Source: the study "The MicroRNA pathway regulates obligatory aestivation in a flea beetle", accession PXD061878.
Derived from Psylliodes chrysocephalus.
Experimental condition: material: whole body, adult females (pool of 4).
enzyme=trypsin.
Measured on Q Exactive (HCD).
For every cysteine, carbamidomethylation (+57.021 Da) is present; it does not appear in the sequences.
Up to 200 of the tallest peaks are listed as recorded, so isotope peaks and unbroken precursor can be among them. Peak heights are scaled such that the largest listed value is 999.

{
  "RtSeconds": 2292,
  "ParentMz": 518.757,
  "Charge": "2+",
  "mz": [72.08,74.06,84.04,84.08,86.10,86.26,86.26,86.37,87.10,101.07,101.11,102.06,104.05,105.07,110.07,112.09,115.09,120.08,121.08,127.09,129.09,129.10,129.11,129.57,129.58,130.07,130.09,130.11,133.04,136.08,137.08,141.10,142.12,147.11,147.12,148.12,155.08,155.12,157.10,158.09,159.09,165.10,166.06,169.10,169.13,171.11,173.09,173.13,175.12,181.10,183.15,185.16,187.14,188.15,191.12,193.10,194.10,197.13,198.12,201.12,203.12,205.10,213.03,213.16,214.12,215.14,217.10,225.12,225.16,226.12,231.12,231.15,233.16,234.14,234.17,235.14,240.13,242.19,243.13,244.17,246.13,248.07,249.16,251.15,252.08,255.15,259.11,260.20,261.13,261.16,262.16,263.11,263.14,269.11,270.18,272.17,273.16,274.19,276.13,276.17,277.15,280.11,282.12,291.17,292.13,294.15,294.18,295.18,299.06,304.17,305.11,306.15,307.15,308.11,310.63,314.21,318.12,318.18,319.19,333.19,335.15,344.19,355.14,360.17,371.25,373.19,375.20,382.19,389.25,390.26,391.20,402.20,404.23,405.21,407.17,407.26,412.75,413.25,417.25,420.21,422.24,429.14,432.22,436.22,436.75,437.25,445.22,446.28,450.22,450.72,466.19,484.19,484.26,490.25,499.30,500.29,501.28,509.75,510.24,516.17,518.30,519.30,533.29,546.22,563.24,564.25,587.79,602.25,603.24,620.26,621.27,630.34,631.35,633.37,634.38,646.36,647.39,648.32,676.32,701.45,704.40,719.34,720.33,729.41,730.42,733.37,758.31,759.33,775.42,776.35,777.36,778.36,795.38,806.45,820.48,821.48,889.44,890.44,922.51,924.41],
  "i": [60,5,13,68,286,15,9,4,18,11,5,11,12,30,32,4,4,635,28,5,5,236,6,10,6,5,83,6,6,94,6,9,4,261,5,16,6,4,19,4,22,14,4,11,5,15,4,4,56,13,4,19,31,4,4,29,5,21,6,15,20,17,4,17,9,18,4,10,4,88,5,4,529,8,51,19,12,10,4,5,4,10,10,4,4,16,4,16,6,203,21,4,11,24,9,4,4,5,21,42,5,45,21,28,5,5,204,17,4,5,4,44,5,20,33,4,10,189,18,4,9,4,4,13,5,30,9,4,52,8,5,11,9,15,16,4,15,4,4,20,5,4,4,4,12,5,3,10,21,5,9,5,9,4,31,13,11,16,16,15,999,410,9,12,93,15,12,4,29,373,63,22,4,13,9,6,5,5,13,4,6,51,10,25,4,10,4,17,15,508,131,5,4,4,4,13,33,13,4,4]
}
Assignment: FLGVGPMCR
Match probability: 99%
Modifications: only the fixed ones | Elemental formula: C45H73N13O11S2 | Monoisotopic mass: 1035.4994 Da | Matched intensity: 52% | Bond coverage: 8 of 8 | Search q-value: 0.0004 | Source protein: Amidase domain-containing protein (PSYICH_LOCUS2241, A0A9P0CDJ4) | Location: 267-275 | Organism: Psylliodes chrysocephalus | Observed mass: 1035.499 Da
Peak assignments: y1 = 175.12, y2 = 335.15, y3 = 466.19, y4 = 563.24, y4++ = 282.12, y5 = 620.26, y5++ = 310.63, y6 = 719.34, y6++ = 360.17, y7 = 776.35, y8 = 889.44, y8++ = 445.22, b2 = 261.16, b3 = 318.18, b4 = 417.25, y1-NH3 = 158.09, y2-NH3 = 318.12, y4-NH3 = 546.22, y5-NH3 = 603.24, y7-NH3 = 759.33, a2 = 233.16, a4 = 389.25, precursor-H2O++ = 509.75, precursor-NH3++ = 510.24, int. GP-CO = 127.09, int. GV-CO = 129.10, int. GP = 155.08, int. GV = 157.10, int. LG = 171.11, int. GVG = 214.12, int. LGV = 270.18, imm(V) = 72.08, imm(L/I) = 86.10, imm(M) = 104.05, imm(R-NH3) = 112.09, imm(F) = 120.08, imm(C(cam)) = 133.04, imm(F) isotope = 121.08, a2 isotope = 234.17, b2 isotope = 262.16, b3 isotope = 319.19, a4 isotope = 390.26, y4 isotope = 564.25, y5 isotope = 621.27, y6 isotope = 720.33, y7 isotope = 777.36, y7 2nd isotope = 778.36, y8 isotope = 890.44